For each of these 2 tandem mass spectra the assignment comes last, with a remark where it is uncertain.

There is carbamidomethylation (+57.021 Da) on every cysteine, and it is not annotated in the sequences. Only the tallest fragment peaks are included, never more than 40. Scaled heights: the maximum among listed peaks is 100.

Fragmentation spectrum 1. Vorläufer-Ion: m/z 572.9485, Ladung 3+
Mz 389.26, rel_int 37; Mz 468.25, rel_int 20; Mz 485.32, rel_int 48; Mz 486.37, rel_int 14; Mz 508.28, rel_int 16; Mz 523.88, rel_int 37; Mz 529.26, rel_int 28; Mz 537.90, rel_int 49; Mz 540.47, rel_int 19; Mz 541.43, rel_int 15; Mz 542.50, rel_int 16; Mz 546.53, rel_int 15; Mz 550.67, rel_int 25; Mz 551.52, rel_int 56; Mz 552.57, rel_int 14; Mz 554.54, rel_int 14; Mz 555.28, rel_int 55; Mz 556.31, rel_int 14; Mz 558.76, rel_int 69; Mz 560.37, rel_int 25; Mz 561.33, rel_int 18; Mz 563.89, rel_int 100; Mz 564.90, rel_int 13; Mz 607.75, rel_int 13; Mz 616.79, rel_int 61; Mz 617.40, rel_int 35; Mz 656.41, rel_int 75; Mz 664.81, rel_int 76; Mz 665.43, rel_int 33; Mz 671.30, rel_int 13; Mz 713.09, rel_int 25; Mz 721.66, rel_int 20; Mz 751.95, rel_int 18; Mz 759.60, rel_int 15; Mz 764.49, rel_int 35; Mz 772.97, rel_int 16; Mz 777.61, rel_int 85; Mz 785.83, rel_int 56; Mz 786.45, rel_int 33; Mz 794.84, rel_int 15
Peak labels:
389.26: y3 +LEK
523.88: y8²⁺
616.79: y10²⁺ +AD
759.60: y13²⁺ +AVD
485.32: b4
671.30: b6 +AD
664.81: b11²⁺
721.66: b12²⁺ +L
785.83: b13²⁺ +E
468.25: b4-NH3
607.75: b10²⁺ or y10-H2O²⁺
486.37: b4+i
Leading candidate: (+43.01)-RAVDADRAWEDLEK [0.80]
Precursor neutral mass: 1715.824 Da

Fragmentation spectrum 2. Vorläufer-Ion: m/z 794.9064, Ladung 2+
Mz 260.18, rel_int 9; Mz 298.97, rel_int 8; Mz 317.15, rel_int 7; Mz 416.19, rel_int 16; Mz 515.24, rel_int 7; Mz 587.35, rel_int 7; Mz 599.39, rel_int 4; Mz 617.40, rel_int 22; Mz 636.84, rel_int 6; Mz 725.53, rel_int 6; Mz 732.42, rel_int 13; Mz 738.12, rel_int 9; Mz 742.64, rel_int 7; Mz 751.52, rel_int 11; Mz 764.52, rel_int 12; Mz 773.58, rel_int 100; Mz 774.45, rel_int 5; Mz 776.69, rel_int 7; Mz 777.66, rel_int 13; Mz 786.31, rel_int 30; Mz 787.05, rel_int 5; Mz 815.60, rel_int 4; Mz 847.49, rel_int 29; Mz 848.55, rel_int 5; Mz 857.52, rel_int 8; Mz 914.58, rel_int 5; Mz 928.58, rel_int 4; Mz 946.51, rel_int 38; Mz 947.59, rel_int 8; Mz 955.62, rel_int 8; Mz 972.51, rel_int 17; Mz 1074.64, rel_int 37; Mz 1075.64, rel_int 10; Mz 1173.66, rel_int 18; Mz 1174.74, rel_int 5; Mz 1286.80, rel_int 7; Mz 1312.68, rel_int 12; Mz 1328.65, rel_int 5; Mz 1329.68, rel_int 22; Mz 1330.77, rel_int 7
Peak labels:
260.18: y2 +LK
617.40: y5 +ELD
732.42: y6 +D
847.49: y7 +D
946.51: y8 +V
1074.64: y9 +K
1173.66: y10 +V
587.35: y10²⁺
636.84: y11²⁺ +V
738.12: y13²⁺ +SD
317.15: b3 +(+43.01)-ASD
416.19: b4 +V
515.24: b5 +V
742.64: b7 +KV
857.52: b8 +D
972.51: b9 +D
1329.68: b12 +ELD
599.39: y5-H2O
928.58: y8-H2O
725.53: b7-NH3
955.62: b9-NH3
1312.68: b12-NH3
848.55: y7+i
947.59: y8+i
1075.64: y9+i
1174.74: y10+i
1330.77: b12+i
Leading candidate: (+43.01)-ASDVVKVDDELDLK [0.85]
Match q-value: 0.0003
Precursor neutral mass: 1587.798 Da

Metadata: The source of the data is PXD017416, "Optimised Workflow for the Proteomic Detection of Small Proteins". Organism: Bacillus subtilis subsp. subtilis str. 168. Sample conditions: strain: 168 trp+; material: cells; extract: Lys-C digest; method: LTQ Orbitrap Elite, CID. Fragment ions were generated by CID. Fragments were measured at unit resolution, so match them within 0.5 m/z.